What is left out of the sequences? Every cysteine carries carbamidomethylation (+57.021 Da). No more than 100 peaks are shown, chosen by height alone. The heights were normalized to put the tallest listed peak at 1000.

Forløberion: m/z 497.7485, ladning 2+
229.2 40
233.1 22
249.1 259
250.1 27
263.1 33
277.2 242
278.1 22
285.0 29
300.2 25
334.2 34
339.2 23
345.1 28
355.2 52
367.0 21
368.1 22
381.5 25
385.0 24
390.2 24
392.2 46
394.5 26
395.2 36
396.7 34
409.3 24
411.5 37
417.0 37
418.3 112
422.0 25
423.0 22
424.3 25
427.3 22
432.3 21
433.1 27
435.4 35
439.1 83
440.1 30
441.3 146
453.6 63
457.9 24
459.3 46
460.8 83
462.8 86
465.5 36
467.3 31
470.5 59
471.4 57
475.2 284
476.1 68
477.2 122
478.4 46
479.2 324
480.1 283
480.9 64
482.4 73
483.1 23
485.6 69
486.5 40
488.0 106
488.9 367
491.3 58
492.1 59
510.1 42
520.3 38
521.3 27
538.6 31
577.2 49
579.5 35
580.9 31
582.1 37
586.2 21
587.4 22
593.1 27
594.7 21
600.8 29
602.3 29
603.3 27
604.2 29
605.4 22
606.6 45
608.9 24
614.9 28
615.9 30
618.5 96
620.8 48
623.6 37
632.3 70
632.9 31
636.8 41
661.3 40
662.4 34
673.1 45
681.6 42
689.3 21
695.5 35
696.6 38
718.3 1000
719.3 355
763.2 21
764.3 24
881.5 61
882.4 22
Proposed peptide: LYGWGWGR
Posterior probability: 99%
Calculated monoisotopic mass: 993.4821 Da | Share of listed intensity explained: 44% | Backbone bonds with an ion: 5 of 7 | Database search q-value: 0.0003 | From protein: RCC1-like domain-containing protein (KP509_38G035100, A0A8T2Q3J7) | Location: 189-196 | Species: Ceratopteris richardii | Observed mass: 993.482 Da
Ion assignments: a2 = 249.1; b2 = 277.2; b3 = 334.2; y3 = 418.3; y7++ = 441.3; y4 = 475.2; y4 iso1 = 476.1; parent-H2O++ = 488.9; b4 = 520.3; b5 = 577.2; y5 = 661.3; y6 = 718.3; y6 iso1 = 719.3; y7 = 881.5; y7 iso1 = 882.4

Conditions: The biological material was derived from Ceratopteris richardii. The sample: run type: fraction series; material: frond extract; extract: native extract, size exclusion chromatography. Proteolysis: trypsin. These spectra were measured on Orbitrap Fusion. Low-resolution MS/MS; allow 0.5 m/z on fragment masses.